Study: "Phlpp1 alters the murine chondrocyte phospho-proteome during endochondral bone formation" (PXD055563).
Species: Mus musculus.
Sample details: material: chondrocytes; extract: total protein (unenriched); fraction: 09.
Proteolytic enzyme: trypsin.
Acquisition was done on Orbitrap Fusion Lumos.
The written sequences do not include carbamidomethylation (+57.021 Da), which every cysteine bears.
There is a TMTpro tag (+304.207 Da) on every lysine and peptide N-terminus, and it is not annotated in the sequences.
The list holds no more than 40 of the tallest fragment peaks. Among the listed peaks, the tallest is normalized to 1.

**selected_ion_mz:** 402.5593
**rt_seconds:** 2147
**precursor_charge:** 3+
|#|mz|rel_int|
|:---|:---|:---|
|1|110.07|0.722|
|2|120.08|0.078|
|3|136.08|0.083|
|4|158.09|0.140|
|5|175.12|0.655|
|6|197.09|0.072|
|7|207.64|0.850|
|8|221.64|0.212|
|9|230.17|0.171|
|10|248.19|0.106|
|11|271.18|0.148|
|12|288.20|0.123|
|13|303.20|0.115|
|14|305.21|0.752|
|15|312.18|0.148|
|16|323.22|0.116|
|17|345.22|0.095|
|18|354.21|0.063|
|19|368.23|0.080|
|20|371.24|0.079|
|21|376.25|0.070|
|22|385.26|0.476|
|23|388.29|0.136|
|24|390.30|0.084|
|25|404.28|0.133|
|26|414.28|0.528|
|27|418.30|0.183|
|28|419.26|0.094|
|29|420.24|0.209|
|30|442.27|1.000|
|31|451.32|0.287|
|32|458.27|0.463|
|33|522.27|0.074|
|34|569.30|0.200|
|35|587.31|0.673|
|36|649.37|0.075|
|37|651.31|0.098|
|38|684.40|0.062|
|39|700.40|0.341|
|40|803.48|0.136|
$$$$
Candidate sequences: {"HIESM[Oxidation]IR": "high"}
Modifications: oxidation on M5 | Chemical formula: C45[13C]7H89N13[15N]2O15S | Theoretical neutral mass: 1204.6559 Da | Share of listed intensity explained: 60% | Protein match: DNA replication licensing factor MCM2 (Mcm2, P97310) | Measured neutral mass: 1204.656 Da
Peak identities: b1 at 442.27, cleaved tag at 305.21, immonium H at 110.07, y5-CH4SO at 587.31, y1 at 175.12, a1 at 414.28, y4-CH4SO at 458.27, y6-CH4SO at 700.40, b1++ at 221.64, y2-NH3 at 271.18, y1-NH3 at 158.09, y2 at 288.20, y5 at 651.31, y3-CH4SO at 371.24, y4 at 522.27, b3 at 684.40